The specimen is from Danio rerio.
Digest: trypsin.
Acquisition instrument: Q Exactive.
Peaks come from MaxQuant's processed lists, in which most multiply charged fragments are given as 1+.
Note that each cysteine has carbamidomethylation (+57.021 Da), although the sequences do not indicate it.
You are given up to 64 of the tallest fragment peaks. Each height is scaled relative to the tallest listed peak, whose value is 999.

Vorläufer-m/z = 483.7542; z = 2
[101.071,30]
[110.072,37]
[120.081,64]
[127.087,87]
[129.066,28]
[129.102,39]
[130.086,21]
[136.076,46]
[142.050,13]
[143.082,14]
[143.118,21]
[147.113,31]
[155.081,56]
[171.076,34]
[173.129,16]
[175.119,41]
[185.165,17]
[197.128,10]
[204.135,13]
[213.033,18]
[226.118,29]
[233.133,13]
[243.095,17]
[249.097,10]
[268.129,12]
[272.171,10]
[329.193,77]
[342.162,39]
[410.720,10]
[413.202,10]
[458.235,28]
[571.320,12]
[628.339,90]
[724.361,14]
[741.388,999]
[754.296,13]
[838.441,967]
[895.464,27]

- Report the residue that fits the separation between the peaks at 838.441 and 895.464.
  A residue mass of 57.021, that of glycine (G), matches the observed gap of 57.023.

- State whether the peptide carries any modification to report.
  Yes, this peptide has oxidation on P4.

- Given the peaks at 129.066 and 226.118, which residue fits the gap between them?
  Measured gap 97.052 versus residue mass 97.053: a match to proline (P).

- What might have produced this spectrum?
  AGPP[+15.9949]GLEGPR
Match confidence: 90%

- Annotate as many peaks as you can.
  y7: 741.388
y8: 838.441
y6: 628.339
int GP-CO: 127.087
y3: 329.193
int GP: 155.081
y1: 175.119
int P[+15.9949]G: 171.076
a2: 101.071
b3: 226.118
b2: 129.066
y4: 458.235
y9: 895.464
y7-NH3: 724.361
int P[+15.9949]G-CO: 143.082
y5: 571.320
int GPP[+15.9949]: 268.129
int P[+15.9949]GLE: 413.202
y8-H2O 2+: 410.720
y2: 272.171

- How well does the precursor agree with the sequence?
  The error is +0.8 ppm relative to the theoretical m/z of 483.7538.

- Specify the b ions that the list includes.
  b2 and b3.

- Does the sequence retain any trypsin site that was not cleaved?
  Zero missed sites.

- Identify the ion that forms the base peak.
  m/z 741.388: y7, the last 7 residues (PGLEGPR), charge 1+.